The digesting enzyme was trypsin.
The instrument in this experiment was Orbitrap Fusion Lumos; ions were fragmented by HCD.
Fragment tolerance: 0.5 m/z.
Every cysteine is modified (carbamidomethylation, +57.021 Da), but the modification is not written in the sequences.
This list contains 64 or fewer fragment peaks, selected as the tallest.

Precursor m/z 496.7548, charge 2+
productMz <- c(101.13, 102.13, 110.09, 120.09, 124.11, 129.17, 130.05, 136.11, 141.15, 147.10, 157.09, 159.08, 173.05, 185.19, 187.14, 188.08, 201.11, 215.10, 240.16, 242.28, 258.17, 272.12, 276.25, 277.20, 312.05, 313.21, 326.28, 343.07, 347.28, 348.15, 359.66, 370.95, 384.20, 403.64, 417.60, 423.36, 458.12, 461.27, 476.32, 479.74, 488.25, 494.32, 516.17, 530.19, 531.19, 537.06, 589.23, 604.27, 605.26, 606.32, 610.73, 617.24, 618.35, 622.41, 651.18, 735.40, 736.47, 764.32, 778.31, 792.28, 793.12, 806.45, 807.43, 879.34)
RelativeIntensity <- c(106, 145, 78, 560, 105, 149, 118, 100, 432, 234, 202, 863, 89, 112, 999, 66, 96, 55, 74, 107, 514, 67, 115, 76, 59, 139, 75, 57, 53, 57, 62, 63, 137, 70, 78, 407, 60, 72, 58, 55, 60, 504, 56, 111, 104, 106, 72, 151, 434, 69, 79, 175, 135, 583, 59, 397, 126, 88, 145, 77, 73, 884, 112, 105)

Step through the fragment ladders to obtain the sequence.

For the precursor at m/z 496.7548 in charge state 2+, the neutral mass is 991.495 Da.

Take water plus a proton (19.018) as the start and read the y series from the C-terminus:
y1 147.10: +128.08 = K/Q
y2 276.25: +129.15 = E
y3 423.36: +147.11 = F
y4 494.32: +70.96 = A
y5 622.41: +128.09 = K/Q
y6 735.40: +112.99 = L/I
y7 806.45: +71.05 = A
The last y ion falls 186.05 short of MH+, which corresponds to possibly W, or A + D, or E + G, or S + V

b series, N-terminal end first, starting from the mass of a proton (1.007):
b? 187.14: +186.13 = possibly W, or A + D, or E + G, or S + V
b? 258.17: +71.03 = A

The steps fix [186.13]AL(K/Q)AFE(K/Q), where a mass stands for residues that they leave open. L is written for L/I.

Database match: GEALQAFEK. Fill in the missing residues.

- GE: calculated 186.064, observed 186.13
The peptide's calculated mass is 991.497 Da.

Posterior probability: 99%
Ion assignments: F immonium = 120.09 | y(1)-H2O = 129.17 | y(1) = 147.10 | a(2) = 159.08 | b(2) = 187.14 | b(3)-H2O = 240.16 | b(3) = 258.17 | y(2) = 276.25 | y(3) = 423.36 | y(4)-H2O = 476.32 | y(4) = 494.32 | y(5) = 622.41 | y(6) = 735.40 | y(6) M+1 = 736.47 | y(7) = 806.45 | y(7) M+1 = 807.43